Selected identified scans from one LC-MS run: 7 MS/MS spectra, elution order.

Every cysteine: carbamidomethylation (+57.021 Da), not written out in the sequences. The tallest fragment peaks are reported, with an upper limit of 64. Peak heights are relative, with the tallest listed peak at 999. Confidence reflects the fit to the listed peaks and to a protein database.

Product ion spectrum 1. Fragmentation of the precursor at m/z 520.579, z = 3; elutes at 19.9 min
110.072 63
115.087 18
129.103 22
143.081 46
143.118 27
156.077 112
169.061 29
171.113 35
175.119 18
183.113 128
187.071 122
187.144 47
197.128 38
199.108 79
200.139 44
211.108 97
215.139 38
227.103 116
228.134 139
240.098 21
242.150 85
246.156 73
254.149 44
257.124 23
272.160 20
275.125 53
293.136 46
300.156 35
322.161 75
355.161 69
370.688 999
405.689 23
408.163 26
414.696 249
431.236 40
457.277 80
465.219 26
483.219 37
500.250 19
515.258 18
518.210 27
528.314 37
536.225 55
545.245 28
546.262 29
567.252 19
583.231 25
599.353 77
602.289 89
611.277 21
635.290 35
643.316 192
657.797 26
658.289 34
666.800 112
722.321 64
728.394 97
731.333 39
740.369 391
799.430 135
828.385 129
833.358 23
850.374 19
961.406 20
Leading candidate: LNPEQQQSVQDHH
Match confidence: confident
Alternatives: none close
Peak labels:
110.072 63 immonium H
115.087 18 ?
129.103 22 ?
143.081 46 ?
143.118 27 ?
156.077 112 y1
169.061 29 ?
171.113 35 ?
175.119 18 ?
183.113 128 ?
187.071 122 ?
187.144 47 ?
197.128 38 ?
199.108 79 ?
200.139 44 a2
211.108 97 b2-NH3
215.139 38 ?
227.103 116 ?
228.134 139 b2
240.098 21 ?
242.150 85 ?
246.156 73 ?
254.149 44 ?
257.124 23 ?
272.160 20 ?
275.125 53 y2-H2O
293.136 46 y2
300.156 35 ?
322.161 75 ?
355.161 69 ?
370.688 999 ?
405.689 23 ?
408.163 26 y3
414.696 249 ?
431.236 40 ?
457.277 80 ?
465.219 26 ?
483.219 37 ?
500.250 19 ?
515.258 18 ?
518.210 27 y4-H2O
528.314 37 ?
536.225 55 y4
545.245 28 y9-NH3++
546.262 29 ?
567.252 19 ?
583.231 25 ?
599.353 77 ?
602.289 89 ?
611.277 21 ?
635.290 35 y5
643.316 192 ?
657.797 26 y11-H2O++
658.289 34 y11-NH3++
666.800 112 y11++
722.321 64 y6
728.394 97 ?
731.333 39 ?
740.369 391 ?
799.430 135 ?
828.385 129 ?
833.358 23 y7-NH3
850.374 19 y7
961.406 20 y8-NH3

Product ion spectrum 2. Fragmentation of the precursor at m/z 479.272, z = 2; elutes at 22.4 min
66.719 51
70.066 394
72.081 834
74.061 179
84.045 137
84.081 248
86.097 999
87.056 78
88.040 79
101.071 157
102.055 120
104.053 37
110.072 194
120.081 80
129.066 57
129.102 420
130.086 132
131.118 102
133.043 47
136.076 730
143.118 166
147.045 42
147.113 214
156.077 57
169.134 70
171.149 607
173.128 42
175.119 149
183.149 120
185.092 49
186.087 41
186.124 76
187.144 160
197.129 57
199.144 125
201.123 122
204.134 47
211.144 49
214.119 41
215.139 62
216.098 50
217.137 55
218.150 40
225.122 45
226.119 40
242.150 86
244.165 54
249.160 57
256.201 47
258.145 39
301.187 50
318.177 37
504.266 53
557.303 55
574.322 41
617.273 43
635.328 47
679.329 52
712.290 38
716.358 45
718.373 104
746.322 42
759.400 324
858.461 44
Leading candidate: VVGQQDLAK
Match confidence: confident
Alternatives: none close
Peak labels:
66.719 51 ?
70.066 394 ?
72.081 834 immonium V
74.061 179 ?
84.045 137 immonium Q-NH3
84.081 248 immonium K-NH3
86.097 999 immonium L/I
87.056 78 ?
88.040 79 immonium D
101.071 157 immonium Q
102.055 120 ?
104.053 37 ?
110.072 194 ?
120.081 80 ?
129.066 57 ?
129.102 420 y1-H2O
130.086 132 y1-NH3
131.118 102 ?
133.043 47 ?
136.076 730 ?
143.118 166 ?
147.045 42 ?
147.113 214 y1
156.077 57 ?
169.134 70 ?
171.149 607 a2
173.128 42 ?
175.119 149 ?
183.149 120 ?
185.092 49 ?
186.087 41 ?
186.124 76 ?
187.144 160 ?
197.129 57 ?
199.144 125 b2
201.123 122 y2-NH3
204.134 47 ?
211.144 49 ?
214.119 41 ?
215.139 62 ?
216.098 50 ?
217.137 55 ?
218.150 40 y2
225.122 45 ?
226.119 40 ?
242.150 86 ?
244.165 54 ?
249.160 57 ?
256.201 47 ?
258.145 39 ?
301.187 50 ?
318.177 37 ?
504.266 53 ?
557.303 55 ?
574.322 41 y5
617.273 43 ?
635.328 47 ?
679.329 52 ?
712.290 38 ?
716.358 45 ?
718.373 104 ?
746.322 42 ?
759.400 324 y7
858.461 44 y8

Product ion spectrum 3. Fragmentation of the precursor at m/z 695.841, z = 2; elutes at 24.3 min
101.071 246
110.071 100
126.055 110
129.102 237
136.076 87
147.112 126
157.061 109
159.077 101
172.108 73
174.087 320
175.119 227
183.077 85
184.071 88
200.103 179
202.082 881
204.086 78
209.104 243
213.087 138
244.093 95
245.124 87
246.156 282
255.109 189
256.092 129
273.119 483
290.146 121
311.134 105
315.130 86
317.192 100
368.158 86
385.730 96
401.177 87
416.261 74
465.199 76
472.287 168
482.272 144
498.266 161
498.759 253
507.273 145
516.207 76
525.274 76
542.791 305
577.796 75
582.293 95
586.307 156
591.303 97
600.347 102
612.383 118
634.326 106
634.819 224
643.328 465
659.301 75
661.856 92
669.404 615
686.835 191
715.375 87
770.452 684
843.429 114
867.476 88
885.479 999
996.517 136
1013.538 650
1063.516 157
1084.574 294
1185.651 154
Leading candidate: QAQGYQDQPVTR
Match confidence: confident
Alternatives: none close
Peak labels:
101.071 246 a1
110.071 100 ?
126.055 110 ?
129.102 237 ?
136.076 87 immonium Y
147.112 126 ?
157.061 109 ?
159.077 101 ?
172.108 73 a2
174.087 320 ?
175.119 227 y1
183.077 85 b2-NH3
184.071 88 ?
200.103 179 b2
202.082 881 ?
204.086 78 ?
209.104 243 ?
213.087 138 ?
244.093 95 ?
245.124 87 ?
246.156 282 ?
255.109 189 ?
256.092 129 ?
273.119 483 ?
290.146 121 ?
311.134 105 b3-NH3
315.130 86 ?
317.192 100 ?
368.158 86 b4-NH3
385.730 96 ?
401.177 87 ?
416.261 74 ?
465.199 76 ?
472.287 168 y4
482.272 144 ?
498.266 161 ?
498.759 253 ?
507.273 145 ?
516.207 76 ?
525.274 76 ?
542.791 305 ?
577.796 75 ?
582.293 95 ?
586.307 156 ?
591.303 97 ?
600.347 102 y5
612.383 118 ?
634.326 106 ?
634.819 224 ?
643.328 465 ?
659.301 75 ?
661.856 92 ?
669.404 615 ?
686.835 191 precursor-H2O++
715.375 87 y6
770.452 684 ?
843.429 114 y7
867.476 88 ?
885.479 999 ?
996.517 136 ?
1013.538 650 ?
1063.516 157 y9
1084.574 294 ?
1185.651 154 ?

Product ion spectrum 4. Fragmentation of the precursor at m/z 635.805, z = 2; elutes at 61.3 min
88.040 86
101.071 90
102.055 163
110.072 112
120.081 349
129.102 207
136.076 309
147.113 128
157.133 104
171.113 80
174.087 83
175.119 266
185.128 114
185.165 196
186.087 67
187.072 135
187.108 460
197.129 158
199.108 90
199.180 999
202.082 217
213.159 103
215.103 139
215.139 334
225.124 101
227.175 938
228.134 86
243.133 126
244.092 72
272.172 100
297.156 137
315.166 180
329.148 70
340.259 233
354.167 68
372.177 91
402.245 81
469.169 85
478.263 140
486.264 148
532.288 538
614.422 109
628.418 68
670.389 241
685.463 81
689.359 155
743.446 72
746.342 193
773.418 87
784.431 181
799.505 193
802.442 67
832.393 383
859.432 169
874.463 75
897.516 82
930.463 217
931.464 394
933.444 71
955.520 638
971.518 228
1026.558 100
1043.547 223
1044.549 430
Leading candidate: [Gln->pyro-Glu]-QNNELSAELNR
Match confidence: fairly confident
Alternatives: none close
Peak labels:
88.040 86 ?
101.071 90 immonium Q
102.055 163 immonium E
110.072 112 ?
120.081 349 ?
129.102 207 ?
136.076 309 ?
147.113 128 ?
157.133 104 ?
171.113 80 ?
174.087 83 ?
175.119 266 y1
185.128 114 ?
185.165 196 ?
186.087 67 ?
187.072 135 ?
187.108 460 ?
197.129 158 ?
199.108 90 ?
199.180 999 ?
202.082 217 ?
213.159 103 ?
215.103 139 ?
215.139 334 ?
225.124 101 ?
227.175 938 ?
228.134 86 ?
243.133 126 ?
244.092 72 ?
272.172 100 ?
297.156 137 ?
315.166 180 ?
329.148 70 ?
340.259 233 ?
354.167 68 ?
372.177 91 ?
402.245 81 y3
469.169 85 b4
478.263 140 ?
486.264 148 ?
532.288 538 ?
614.422 109 ?
628.418 68 ?
670.389 241 ?
685.463 81 ?
689.359 155 y6
743.446 72 ?
746.342 193 ?
773.418 87 ?
784.431 181 y7-H2O
799.505 193 ?
802.442 67 y7
832.393 383 ?
859.432 169 ?
874.463 75 ?
897.516 82 ?
930.463 217 ?
931.464 394 ?
933.444 71 ?
955.520 638 ?
971.518 228 ?
1026.558 100 ?
1043.547 223 ?
1044.549 430 ?
Further peaks fit a co-eluting peptide: EIEINPAVVER (2+, m/z 634.85): 243.13: b2; 372.18: b3; 670.39: y6; 897.52: y8; 1026.56: y9

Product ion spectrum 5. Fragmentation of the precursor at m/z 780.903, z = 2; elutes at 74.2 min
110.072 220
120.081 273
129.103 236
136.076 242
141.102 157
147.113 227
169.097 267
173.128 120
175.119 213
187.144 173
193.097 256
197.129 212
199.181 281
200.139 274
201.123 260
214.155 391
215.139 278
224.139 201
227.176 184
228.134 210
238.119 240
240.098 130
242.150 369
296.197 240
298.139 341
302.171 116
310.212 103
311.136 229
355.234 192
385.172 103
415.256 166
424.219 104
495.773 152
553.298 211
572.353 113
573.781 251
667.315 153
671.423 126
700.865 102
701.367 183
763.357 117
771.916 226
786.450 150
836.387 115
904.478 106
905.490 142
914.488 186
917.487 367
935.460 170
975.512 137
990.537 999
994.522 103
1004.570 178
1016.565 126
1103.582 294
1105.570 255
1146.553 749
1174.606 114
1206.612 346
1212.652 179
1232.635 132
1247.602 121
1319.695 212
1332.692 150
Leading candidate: LSLTPDDLSTEEIK
Match confidence: fairly confident
Alternatives: none close
Peak labels:
110.072 220 ?
120.081 273 ?
129.103 236 y1-H2O
136.076 242 ?
141.102 157 ?
147.113 227 y1
169.097 267 ?
173.128 120 a2
175.119 213 ?
187.144 173 ?
193.097 256 ?
197.129 212 ?
199.181 281 ?
200.139 274 ?
201.123 260 b2
214.155 391 ?
215.139 278 ?
224.139 201 ?
227.176 184 ?
228.134 210 ?
238.119 240 ?
240.098 130 ?
242.150 369 ?
296.197 240 b3-H2O
298.139 341 ?
302.171 116 ?
310.212 103 ?
311.136 229 ?
355.234 192 ?
385.172 103 ?
415.256 166 b4
424.219 104 ?
495.773 152 ?
553.298 211 ?
572.353 113 ?
573.781 251 y10++
667.315 153 ?
671.423 126 ?
700.865 102 ?
701.367 183 ?
763.357 117 ?
771.916 226 ?
786.450 150 ?
836.387 115 ?
904.478 106 ?
905.490 142 ?
914.488 186 ?
917.487 367 ?
935.460 170 ?
975.512 137 ?
990.537 999 ?
994.522 103 ?
1004.570 178 ?
1016.565 126 ?
1103.582 294 ?
1105.570 255 ?
1146.553 749 y10
1174.606 114 ?
1206.612 346 ?
1212.652 179 ?
1232.635 132 ?
1247.602 121 y11
1319.695 212 ?
1332.692 150 ?

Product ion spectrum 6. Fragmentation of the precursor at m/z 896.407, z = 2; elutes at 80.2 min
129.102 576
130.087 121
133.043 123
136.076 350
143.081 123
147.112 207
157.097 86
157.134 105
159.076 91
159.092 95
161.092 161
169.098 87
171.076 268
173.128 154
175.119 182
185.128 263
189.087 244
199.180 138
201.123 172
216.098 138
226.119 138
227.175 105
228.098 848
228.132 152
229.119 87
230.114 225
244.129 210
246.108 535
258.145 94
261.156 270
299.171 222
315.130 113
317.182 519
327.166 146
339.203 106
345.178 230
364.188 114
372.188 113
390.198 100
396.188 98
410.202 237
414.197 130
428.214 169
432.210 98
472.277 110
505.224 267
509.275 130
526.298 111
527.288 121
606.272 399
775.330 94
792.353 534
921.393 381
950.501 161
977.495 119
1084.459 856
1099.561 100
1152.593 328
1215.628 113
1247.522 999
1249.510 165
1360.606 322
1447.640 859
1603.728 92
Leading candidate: STGVSLYYEWTDENK
Match confidence: confident
Alternatives: none close
Peak labels:
129.102 576 y1-H2O
130.087 121 y1-NH3
133.043 123 ?
136.076 350 immonium Y
143.081 123 ?
147.112 207 y1
157.097 86 int GV
157.134 105 ?
159.076 91 int TG
159.092 95 immonium W
161.092 161 a2
169.098 87 ?
171.076 268 b2-H2O
173.128 154 int SL-CO
175.119 182 ?
185.128 263 ?
189.087 244 b2
199.180 138 ?
201.123 172 int SL
216.098 138 ?
226.119 138 ?
227.175 105 ?
228.098 848 b3-H2O
228.132 152 ?
229.119 87 ?
230.114 225 ?
244.129 210 y2-NH3
246.108 535 b3
258.145 94 int TGV
261.156 270 y2
299.171 222 ?
315.130 113 ?
317.182 519 a4
327.166 146 b4-H2O
339.203 106 ?
345.178 230 b4
364.188 114 int SLY
372.188 113 y3-H2O
390.198 100 y3
396.188 98 ?
410.202 237 ?
414.197 130 b5-H2O
428.214 169 ?
432.210 98 b5
472.277 110 ?
505.224 267 y4
509.275 130 ?
526.298 111 ?
527.288 121 b6-H2O
606.272 399 y5
775.330 94 y6-NH3
792.353 534 y6
921.393 381 y7
950.501 161 ?
977.495 119 ?
1084.459 856 y8
1099.561 100 ?
1152.593 328 ?
1215.628 113 ?
1247.522 999 y9
1249.510 165 ?
1360.606 322 y10
1447.640 859 y11
1603.728 92 y13

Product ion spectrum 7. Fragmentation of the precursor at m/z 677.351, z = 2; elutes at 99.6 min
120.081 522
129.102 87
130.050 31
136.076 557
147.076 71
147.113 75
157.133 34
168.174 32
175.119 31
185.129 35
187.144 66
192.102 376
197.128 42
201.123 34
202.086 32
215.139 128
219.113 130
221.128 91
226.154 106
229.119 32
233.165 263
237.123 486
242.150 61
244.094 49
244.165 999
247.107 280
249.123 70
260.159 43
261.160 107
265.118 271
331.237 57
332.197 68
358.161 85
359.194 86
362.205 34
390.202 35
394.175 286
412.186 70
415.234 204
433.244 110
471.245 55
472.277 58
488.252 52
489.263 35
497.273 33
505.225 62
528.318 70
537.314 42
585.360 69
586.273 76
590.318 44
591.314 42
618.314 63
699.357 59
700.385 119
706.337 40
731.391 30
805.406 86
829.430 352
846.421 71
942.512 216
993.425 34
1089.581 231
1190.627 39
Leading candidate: YTFIEDILDPK
Match confidence: confident
Alternatives: none close
Peak labels:
120.081 522 immonium F
129.102 87 y1-H2O
130.050 31 ?
136.076 557 immonium Y
147.076 71 ?
147.113 75 y1
157.133 34 ?
168.174 32 ?
175.119 31 ?
185.129 35 ?
187.144 66 ?
192.102 376 ?
197.128 42 ?
201.123 34 int DI-CO
202.086 32 ?
215.139 128 ?
219.113 130 ?
221.128 91 int TF-CO
226.154 106 y2-H2O
229.119 32 int DI
233.165 263 int FI-CO
237.123 486 a2
242.150 61 ?
244.094 49 ?
244.165 999 y2
247.107 280 b2-H2O
249.123 70 int TF
260.159 43 ?
261.160 107 int FI
265.118 271 b2
331.237 57 ?
332.197 68 ?
358.161 85 int IED
359.194 86 y3
362.205 34 int TFI
390.202 35 int FIE
394.175 286 b3-H2O
412.186 70 b3
415.234 204 ?
433.244 110 ?
471.245 55 int IEDI
472.277 58 y4
488.252 52 ?
489.263 35 ?
497.273 33 ?
505.225 62 int FIED
528.318 70 ?
537.314 42 ?
585.360 69 y5
586.273 76 ?
590.318 44 ?
591.314 42 ?
618.314 63 ?
699.357 59 ?
700.385 119 y6
706.337 40 ?
731.391 30 ?
805.406 86 ?
829.430 352 y7
846.421 71 ?
942.512 216 y8
993.425 34 ?
1089.581 231 y9
1190.627 39 y10

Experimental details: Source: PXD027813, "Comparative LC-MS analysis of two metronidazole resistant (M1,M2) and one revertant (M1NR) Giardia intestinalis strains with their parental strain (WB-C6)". Species of origin: Giardia lamblia ATCC 50803. Trophozoites grown to 80% confluence in TYI-S-33, PBS-washed pellets lysed in octyl glucopyranoside/6 M urea, reduced, alkylated, on-filter trypsin digest; label-free 150 min C18 reversed-phase gradient on Q Exactive Plus Orbitrap. The peptides come from proteins digested with trypsin. These are HCD spectra acquired on Q Exactive Plus.